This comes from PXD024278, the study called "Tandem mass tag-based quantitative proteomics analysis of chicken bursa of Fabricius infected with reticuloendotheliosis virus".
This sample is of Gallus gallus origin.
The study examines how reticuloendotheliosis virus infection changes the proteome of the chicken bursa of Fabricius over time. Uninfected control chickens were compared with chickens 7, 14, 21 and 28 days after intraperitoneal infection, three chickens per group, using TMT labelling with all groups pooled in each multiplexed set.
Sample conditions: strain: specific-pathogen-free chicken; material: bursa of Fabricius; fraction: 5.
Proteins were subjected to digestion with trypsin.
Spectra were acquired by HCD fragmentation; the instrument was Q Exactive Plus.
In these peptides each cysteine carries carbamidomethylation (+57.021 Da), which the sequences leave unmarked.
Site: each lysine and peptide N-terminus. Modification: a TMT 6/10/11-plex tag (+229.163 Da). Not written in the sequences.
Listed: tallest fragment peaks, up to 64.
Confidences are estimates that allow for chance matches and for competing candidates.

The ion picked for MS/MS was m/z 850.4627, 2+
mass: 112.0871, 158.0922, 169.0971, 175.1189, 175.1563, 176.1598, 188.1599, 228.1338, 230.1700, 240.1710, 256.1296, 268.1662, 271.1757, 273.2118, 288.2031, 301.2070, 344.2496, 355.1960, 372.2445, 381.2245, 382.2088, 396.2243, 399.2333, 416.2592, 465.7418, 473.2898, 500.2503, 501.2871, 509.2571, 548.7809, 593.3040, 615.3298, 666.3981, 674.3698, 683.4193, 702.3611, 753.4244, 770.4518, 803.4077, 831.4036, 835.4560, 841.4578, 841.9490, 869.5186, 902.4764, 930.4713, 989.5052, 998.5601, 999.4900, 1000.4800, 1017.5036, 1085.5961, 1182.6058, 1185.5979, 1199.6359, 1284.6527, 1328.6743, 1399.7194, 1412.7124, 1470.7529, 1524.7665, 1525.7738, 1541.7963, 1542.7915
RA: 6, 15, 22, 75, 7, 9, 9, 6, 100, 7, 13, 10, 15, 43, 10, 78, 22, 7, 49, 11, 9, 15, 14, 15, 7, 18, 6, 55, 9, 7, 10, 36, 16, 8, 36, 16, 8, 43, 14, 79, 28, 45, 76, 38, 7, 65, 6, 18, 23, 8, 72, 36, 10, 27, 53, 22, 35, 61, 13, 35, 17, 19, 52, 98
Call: AAENSEVSPAVQLR
How sure: high
Lower-ranked matches: none in contention
Formula: C69[13C]4H123N20[15N]O25
Monoisotopic mass: 1698.9104 Da
Share of listed intensity explained: 81%
Backbone bonds with an ion: 12 of 13
Observed mass: 1698.911 Da
Residues the ladder does not order: P9-A10
Assigned peaks: imm. R-NH3 = 112.0871 | y_1-NH3 = 158.0922 | internal PA = 169.0971 | y_1 = 175.1189 | internal VQ = 228.1338 | whole tag = 230.1700 | internal SPA = 256.1296 | internal PAV = 268.1662 | y_2-NH3 = 271.1757 | a_1 = 273.2118 | y_2 = 288.2031 | b_1 = 301.2070 | a_2 = 344.2496 | internal VSPA = 355.1960 | b_2 = 372.2445 | internal PAVQ = 396.2243 | y_3-NH3 = 399.2333 | y_3 = 416.2592 | a_3 = 473.2898 | b_3 = 501.2871 | b_4 = 615.3298 | y_6-NH3 = 666.3981 | a_5 = 674.3698 | y_6 = 683.4193 | b_5 = 702.3611 | y_7-NH3 = 753.4244 | y_7 = 770.4518 | a_6 = 803.4077 | b_6 = 831.4036 | p-H2O(2+) = 841.4578 | p-NH3(2+) = 841.9490 | y_8 = 869.5186 | a_7 = 902.4764 | b_7 = 930.4713 | a_8 = 989.5052 | y_9 = 998.5601 | b_8-H2O = 999.4900 | b_8-NH3 = 1000.4800 | b_8 = 1017.5036 | y_10 = 1085.5961 | y_11-NH3 = 1182.6058 | b_10 = 1185.5979 | y_11 = 1199.6359 | b_11 = 1284.6527 | y_12 = 1328.6743 | y_13 = 1399.7194 | b_12 = 1412.7124